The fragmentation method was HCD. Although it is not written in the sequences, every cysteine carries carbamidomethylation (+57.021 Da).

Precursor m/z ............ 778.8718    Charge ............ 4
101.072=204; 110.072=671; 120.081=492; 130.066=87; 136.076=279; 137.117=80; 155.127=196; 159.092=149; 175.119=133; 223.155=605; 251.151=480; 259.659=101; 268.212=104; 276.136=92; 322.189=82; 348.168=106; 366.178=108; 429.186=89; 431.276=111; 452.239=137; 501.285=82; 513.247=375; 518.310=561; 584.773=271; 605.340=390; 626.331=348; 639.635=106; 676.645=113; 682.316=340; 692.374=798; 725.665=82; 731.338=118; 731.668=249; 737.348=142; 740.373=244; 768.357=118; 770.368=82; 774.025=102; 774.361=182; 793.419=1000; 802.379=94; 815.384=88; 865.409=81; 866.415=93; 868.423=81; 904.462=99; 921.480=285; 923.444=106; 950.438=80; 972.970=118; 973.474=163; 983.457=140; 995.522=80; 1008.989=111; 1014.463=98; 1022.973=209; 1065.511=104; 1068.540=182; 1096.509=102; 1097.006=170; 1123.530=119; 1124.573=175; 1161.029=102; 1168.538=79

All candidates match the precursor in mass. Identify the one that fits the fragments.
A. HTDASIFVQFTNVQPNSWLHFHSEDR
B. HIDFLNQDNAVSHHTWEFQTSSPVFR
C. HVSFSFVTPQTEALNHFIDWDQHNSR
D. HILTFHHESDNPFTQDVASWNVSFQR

The answer is B. Matched b and y ions: 1 for A, 27 for B, 3 for C and 2 for D.

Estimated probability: 0.99
Assignments: 101.07 is imm Q, 110.07 is imm H, 120.08 is imm F, 159.09 is imm W, 175.12 is y1+, 223.16 is a2+, 251.15 is b2+, 259.66 is y4++, 276.14 is int. FQ, 322.19 is y2+, 348.17 is b3-H2O+, 366.18 is b3+, 452.24 is y8-H2O++, 501.29 is y4-NH3+, 513.25 is b4+, 518.31 is y4+, 584.77 is b10++, 605.34 is y5+, 626.33 is b5+, 682.32 is b17+++, 692.37 is y6+, 731.34 is b18+++, 731.67 is b18+++ 13C, 737.35 is b13-H2O++, 740.37 is b6+, 774.03 is b19+++, 774.36 is precursor-H2O++++, 793.42 is y7+, 802.38 is y13-H2O++, 865.41 is b15++, 868.42 is b7+, 904.46 is y8-NH3+, 921.48 is y8+, 923.44 is y15++, 972.97 is y16++, 973.47 is y16++ 13C, 983.46 is b8+, 1014.46 is b17-NH3++, 1022.97 is b17++, 1065.51 is y18++, 1068.54 is y9+, 1096.51 is b18++, 1097.01 is b18++ 13C, 1168.54 is b10+